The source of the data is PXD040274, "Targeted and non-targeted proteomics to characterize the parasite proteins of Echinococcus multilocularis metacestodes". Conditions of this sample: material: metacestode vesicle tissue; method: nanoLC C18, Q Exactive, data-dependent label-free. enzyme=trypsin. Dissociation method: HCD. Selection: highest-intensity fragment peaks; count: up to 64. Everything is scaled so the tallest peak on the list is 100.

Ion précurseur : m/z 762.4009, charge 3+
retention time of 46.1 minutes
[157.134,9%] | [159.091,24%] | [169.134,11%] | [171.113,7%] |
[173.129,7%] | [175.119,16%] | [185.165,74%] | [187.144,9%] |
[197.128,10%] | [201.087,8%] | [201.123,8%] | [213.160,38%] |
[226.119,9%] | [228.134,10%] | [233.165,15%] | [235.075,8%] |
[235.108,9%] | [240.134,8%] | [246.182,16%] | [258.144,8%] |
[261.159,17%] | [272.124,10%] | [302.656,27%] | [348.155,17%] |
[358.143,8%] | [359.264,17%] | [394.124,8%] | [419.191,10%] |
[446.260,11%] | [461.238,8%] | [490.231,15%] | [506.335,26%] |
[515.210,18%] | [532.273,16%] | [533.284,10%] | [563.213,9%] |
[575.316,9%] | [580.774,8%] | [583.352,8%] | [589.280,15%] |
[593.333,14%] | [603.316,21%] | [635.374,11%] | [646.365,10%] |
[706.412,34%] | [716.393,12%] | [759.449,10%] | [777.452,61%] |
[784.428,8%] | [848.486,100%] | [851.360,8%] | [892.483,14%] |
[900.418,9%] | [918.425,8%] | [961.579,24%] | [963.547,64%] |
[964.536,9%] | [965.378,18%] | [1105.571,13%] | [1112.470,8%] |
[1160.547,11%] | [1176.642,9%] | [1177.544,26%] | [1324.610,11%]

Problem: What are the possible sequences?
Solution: VLNKQNSYDDFIAAAEFLVK
Certainty: 99%

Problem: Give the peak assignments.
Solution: 246.182 (y2), 359.264 (y3), 506.335 (y4), 635.374 (y5), 706.412 (y6), 777.452 (y7), 848.486 (y8), 961.579 (y9), 213.160 (b2), 583.352 (b5), 784.428 (b7), 1177.544 (b10), 589.280 (b10^2), 1324.610 (b11), 759.449 (y7-18), 580.774 (b10-17^2), 185.165 (a2), 201.087 (internal AE), 228.134 (internal LN), 233.165 (internal FI-28), 261.159 (internal FI), 272.124 (internal AAE), 348.155 (internal AEF), 394.124 (internal YDD), 419.191 (internal AAEF), 461.238 (internal AEFL)
Probably co-isolated: M(ox)SDNVGFLLNLMR (2+, m/z 763.38): 175.119 (y1), 235.075 (b2), 533.284 (y4), 563.213 (b5), 646.365 (y5), 963.547 (y8)